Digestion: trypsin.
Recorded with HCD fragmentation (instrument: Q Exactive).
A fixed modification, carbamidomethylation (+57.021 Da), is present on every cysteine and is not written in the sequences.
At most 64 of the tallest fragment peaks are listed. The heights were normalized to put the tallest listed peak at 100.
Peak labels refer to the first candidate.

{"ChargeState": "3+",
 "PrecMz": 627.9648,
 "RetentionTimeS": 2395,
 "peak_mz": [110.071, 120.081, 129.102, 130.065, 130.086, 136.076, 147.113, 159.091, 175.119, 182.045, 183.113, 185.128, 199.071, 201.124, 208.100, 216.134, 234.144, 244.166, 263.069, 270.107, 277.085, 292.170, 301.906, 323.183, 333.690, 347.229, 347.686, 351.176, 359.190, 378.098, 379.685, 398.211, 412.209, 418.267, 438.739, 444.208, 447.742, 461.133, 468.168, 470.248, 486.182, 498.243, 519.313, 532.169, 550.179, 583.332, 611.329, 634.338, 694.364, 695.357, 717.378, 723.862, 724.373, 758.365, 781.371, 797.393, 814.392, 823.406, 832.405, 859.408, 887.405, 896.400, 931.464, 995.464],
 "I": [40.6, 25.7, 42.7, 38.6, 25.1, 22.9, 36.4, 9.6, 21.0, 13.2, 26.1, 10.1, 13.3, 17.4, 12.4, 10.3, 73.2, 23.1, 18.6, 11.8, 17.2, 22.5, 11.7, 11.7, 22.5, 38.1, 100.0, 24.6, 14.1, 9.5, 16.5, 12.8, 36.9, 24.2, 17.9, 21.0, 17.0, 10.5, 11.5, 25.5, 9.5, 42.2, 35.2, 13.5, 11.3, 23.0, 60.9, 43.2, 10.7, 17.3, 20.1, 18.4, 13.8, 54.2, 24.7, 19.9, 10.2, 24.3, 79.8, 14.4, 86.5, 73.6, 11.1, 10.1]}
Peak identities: y1 +K (147.113) | y2 +S (234.144) | y3 +L (347.229) | y4 +A (418.267) | y5 +T (519.313) | y6 +D (634.338) | y7 +M[Oxidation] (781.371) | y8 +D (896.400) | y9 +V (995.464) | b4 (351.176) | b5 +F (498.243) | b6 +L (611.329) | b7 +M[Oxidation] (758.365) | b7++ (379.685) | b8 +E (887.405) | b8++ (444.208) | y1-H2O (129.102) | y1-NH3 (130.086) | y2-H2O (216.134) | y4-NH3++ (201.124) | y7-CH4SO (717.378) | y8-CH4SO (832.405) | y9-CH4SO (931.464) | b7-CH4SO (694.364) | b8-CH4SO (823.406) | a4 (323.183) | a5 (470.248) | a6 (583.332) | a8 (859.408) | int(AL) (185.128) | int(DM[Oxidation]) (263.069) | int(M[Oxidation]E) (277.085) | int(DM[Oxidation]D) (378.098) | imm(H) (110.071) | imm(F) (120.081)
Assignment: GGVHFLM[Oxidation]EVDM[Oxidation]DTALSK - high, 99%
Modified residues: oxidation on M7 and oxidation on M11
Explained intensity: 65%
Cleavages seen: 13 of 16
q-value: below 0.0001
Precursor neutral mass: 1880.873 Da